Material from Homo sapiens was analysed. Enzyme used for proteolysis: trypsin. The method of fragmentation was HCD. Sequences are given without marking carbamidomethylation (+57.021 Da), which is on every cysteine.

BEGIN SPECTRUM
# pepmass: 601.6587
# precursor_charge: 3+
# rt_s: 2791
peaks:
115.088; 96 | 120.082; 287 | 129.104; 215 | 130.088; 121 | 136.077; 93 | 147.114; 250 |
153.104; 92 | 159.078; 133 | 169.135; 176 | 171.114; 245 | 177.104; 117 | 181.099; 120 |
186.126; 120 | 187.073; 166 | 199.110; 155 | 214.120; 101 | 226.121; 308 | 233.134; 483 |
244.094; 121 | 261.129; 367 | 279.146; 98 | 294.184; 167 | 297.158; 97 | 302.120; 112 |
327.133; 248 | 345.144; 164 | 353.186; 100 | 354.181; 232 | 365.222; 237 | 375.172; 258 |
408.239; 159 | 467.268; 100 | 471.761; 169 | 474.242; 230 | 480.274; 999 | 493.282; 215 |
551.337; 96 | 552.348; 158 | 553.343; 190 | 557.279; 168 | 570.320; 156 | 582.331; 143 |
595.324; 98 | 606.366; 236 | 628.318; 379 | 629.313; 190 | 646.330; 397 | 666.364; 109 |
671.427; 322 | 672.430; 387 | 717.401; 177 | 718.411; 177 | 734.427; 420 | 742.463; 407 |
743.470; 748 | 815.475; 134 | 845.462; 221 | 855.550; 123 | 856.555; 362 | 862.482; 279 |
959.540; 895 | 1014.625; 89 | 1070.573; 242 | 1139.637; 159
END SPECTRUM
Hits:
1) M[Oxidation]LNVTAPTPQQLQAFK - 99%
PTMs: oxidation on M1
Molecular formula: C80H131N21O24S
Backbone bonds with an ion: 12 of 15
Assignments:
y1	147.11
y2	294.18
y3	365.22
y4	493.28
y5	606.37
y6	734.43
y7	862.48
y8	959.54
y8^2	480.27
b2	261.13
b3	375.17
b4	474.24
b6	646.33
y1-H2O	129.10
y1-NH3	130.09
y6-NH3	717.40
y7-NH3	845.46
y8-NH3^2	471.76
y10-H2O	1139.64
y10-H2O^2	570.32
b5-H2O	557.28
b6-CH4SO	582.33
b6-H2O	628.32
a2	233.13
internal PT-CO	171.11
internal PT-H2O	181.10
internal NV-CO	186.13
internal PT	199.11
internal NV	214.12
internal PQ	226.12
internal PQQ	354.18
internal PQQL	467.27
internal PQQLQ	595.32
internal PQQLQA	666.36
imm(F)	120.08